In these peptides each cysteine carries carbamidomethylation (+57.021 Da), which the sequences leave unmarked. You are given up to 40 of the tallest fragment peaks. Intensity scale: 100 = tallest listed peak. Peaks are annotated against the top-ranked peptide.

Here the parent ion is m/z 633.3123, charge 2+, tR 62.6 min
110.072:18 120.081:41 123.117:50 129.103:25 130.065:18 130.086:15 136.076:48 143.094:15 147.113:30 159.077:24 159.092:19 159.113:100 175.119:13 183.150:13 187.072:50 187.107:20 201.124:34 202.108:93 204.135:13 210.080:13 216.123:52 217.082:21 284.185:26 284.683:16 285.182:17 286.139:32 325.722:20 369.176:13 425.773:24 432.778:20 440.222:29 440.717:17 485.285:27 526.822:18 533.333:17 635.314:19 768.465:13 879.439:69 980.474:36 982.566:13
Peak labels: -
Potential peptides: no reliable match
Precursor neutral mass: 1264.610 Da

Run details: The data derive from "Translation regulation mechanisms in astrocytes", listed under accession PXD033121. This sample is of Mus musculus origin. Peptides were produced with trypsin as the protease. Spectra were recorded on Q Exactive HF using HCD fragmentation.